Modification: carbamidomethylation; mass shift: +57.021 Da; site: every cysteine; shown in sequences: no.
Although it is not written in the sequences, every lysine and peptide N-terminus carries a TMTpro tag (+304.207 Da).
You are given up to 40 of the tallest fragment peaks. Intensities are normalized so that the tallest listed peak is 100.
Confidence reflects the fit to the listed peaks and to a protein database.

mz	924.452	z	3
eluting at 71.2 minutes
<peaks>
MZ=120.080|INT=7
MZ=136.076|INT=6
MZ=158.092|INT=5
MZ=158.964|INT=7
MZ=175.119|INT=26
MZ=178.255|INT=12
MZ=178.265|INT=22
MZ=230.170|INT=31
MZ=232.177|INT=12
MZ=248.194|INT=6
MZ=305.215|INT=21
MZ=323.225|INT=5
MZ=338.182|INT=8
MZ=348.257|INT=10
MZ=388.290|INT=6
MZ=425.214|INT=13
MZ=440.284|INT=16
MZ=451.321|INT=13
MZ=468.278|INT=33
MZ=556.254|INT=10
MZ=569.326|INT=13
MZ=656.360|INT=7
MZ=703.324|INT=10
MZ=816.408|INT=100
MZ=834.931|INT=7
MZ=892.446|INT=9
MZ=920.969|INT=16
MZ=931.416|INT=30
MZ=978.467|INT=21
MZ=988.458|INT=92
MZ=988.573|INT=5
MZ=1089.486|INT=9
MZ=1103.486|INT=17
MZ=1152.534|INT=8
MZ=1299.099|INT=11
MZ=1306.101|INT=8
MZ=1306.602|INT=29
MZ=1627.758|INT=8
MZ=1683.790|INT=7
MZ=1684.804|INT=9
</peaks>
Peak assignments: y1 +R at 175.119; y2 +Y at 338.182; y3 +S at 425.214; y4 +M at 556.254; y5 +F at 703.324; y6 +L at 816.408; y8 +GD at 988.458; y9 +D at 1103.486; y17 2+ at 1152.534; b1 +Y at 468.278; b2 +T at 569.326; b3 +S at 656.360; b5 +CD at 931.416; b7 +TG at 1089.486; b9 2+ +FK at 834.931; b10 2+ +D at 892.446; b12 2+ +GD at 978.467; y1-NH3 at 158.092; a1 at 440.284; immonium F at 120.080; immonium Y at 136.076; tag ion at 305.215
Call: YTSCDTGFKDGDLFMSYR
Assignment confidence: high, 99%
Molecular formula: C110[13C]14H185N25[15N]4O38S2; Monoisotopic mass: 2770.3228 Da; Explained intensity: 68%; Cleavages seen: 13 of 17; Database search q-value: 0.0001; Protein match: Cytosolic purine 5'-nucleotidase (Nt5c2, Q3V1L4); Observed mass: 2770.334 Da; Order not fixed by the main ion series: C4-D5, T6-G7, F8-K9, G11-D12

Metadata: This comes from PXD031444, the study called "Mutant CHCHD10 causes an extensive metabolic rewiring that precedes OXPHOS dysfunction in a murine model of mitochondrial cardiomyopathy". Sample source (organism): Mus musculus. Recorded for this sample: material: heart. Digestion protease: trypsin. Precursors were fragmented using HCD; instrument: Orbitrap Fusion Lumos.